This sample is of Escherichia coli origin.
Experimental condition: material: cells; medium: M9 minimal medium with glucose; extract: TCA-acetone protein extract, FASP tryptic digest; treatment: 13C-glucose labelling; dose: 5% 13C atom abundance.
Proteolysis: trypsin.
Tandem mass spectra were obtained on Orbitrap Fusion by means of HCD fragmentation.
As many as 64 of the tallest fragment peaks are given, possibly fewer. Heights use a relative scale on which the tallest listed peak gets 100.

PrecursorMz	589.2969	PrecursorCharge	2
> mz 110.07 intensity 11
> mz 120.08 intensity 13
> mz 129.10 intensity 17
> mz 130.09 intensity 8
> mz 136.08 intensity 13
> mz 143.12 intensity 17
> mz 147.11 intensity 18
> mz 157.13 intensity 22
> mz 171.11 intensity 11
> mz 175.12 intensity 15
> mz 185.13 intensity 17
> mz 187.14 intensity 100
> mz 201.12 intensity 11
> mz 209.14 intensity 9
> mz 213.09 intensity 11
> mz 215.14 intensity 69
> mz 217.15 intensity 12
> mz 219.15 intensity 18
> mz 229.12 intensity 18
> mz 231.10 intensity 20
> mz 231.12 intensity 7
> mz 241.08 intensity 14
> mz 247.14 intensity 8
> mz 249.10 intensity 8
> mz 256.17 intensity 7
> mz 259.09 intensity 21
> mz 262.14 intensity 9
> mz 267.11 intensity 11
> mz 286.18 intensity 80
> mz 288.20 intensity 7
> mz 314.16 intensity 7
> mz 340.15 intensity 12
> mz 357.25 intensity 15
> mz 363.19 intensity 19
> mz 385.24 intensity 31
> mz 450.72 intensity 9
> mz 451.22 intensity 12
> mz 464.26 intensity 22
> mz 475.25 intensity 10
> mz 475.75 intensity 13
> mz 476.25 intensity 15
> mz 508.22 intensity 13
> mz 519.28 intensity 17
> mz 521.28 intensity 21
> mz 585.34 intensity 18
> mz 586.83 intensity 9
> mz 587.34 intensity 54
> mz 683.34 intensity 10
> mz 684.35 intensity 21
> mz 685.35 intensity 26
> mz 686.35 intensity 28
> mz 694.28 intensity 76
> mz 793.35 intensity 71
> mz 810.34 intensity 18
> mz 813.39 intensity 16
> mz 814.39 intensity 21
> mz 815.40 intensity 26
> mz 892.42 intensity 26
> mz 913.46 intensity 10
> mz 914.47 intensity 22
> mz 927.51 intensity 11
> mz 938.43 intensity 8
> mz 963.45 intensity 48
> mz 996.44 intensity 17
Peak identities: 129.10 = y1-18, 130.09 = y1-17, 147.11 = y1, 187.14 = a2, 215.14 = b2, 256.17 = int(VVG), 286.18 = b3, 357.25 = a4, 385.24 = b4, 508.22 = y5, 694.28 = y7, 793.35 = y8, 892.42 = y9, 963.45 = y10
Ranked matches:
  TLAVVGESGC[+57.0215]GK [0.99]
Monoisotopic mass: 1176.5809 Da
Intensity explained: 43%
Bond coverage: 6 of 11
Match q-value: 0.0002